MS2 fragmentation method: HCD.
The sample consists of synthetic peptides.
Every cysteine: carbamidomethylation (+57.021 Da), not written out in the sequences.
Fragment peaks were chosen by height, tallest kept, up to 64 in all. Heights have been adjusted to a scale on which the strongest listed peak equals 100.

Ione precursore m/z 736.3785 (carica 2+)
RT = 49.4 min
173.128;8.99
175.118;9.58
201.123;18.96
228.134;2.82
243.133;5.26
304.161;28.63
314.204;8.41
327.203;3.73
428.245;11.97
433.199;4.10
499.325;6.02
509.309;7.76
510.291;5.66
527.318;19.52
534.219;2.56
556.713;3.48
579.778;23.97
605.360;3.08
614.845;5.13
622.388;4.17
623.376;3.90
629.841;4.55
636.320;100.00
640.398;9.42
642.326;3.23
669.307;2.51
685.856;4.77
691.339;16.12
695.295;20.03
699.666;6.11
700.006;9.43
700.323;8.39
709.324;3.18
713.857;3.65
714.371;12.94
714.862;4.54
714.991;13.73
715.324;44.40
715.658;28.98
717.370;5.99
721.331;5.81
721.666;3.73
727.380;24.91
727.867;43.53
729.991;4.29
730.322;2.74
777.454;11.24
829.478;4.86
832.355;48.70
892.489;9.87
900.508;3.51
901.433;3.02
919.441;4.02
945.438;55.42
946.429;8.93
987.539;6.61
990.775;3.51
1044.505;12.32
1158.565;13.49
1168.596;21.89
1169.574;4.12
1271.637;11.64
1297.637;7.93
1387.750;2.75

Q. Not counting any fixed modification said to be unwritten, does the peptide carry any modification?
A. No modification to report.

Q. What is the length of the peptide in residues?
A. Residue count: 12.

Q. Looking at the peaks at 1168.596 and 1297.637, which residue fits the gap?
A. Subtraction gives 129.041, which matches the residue mass of glutamate (E) (129.043).

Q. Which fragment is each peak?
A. 636.320: y10^2; 945.438: y7; 832.355: y6; 727.867: precursor-17^2; 304.161: y2; 727.380: precursor-18^2; 579.778: y9^2; 1168.596: b10; 695.295: y5; 527.318: b5; 201.123: b2; 1158.565: y9; 1044.505: y8; 428.245: b4; 1271.637: y10; 777.454: b7; 892.489: b8; 175.118: y1; 640.398: b6; 173.128: a2; 314.204: b3; 1297.637: b11; 509.309: b5-18; 499.325: a5; 510.291: b5-17; 685.856: y11^2; 622.388: b6-18; 433.199: y3; 623.376: b6-17; 327.203: internal VLN; 228.134: internal LN

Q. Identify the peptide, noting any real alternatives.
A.
1. TVLNVLHDFEER | 99%

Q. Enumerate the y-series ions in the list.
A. y1, y2, y3, y5, y6, y7, y8, y9, y10 and y11.

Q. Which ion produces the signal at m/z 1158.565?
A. Ion y9 is the peak at m/z 1158.565: the last 9 residues (NVLHDFEER), charge 1+.

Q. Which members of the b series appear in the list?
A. b2, b3, b4, b5, b6, b7, b8, b10 and b11.

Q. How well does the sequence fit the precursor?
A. The deviation from the calculated m/z of 736.3806 is -2.9 ppm.